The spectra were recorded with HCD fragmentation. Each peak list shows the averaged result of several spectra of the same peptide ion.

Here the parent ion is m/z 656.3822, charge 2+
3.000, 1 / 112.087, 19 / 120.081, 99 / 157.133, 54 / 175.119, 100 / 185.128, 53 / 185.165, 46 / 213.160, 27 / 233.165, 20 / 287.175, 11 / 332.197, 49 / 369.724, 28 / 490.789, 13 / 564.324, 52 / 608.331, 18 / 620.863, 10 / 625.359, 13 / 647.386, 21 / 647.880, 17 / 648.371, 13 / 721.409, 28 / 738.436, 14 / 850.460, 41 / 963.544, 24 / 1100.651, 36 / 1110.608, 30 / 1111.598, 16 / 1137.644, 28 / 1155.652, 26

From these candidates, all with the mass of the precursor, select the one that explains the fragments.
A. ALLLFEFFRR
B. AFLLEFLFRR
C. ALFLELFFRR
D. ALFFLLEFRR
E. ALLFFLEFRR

Answer: C
b and y ions with a match: 6 for A, 8 for B, 10 for C, 7 for D and 5 for E.

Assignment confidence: near certain, 99%
Identified fragments:
y(1)+	175.119
imm(F)	120.081
a(2)+	157.133
b(2)+	185.128
y(8)++	564.324
b(3)+	332.197
y(6)-NH3+	850.460
y(8)-NH3+	1110.608
y(5)++	369.724
y(5)-NH3+	721.409
b(9)+	1137.644
imm(R-NH3)	112.087
y(4)-NH3+	608.331
y(8)-NH3+ isotope	1111.598
y(5)+	738.436
y(7)++	490.789
y(4)+	625.359
y(9)++	620.863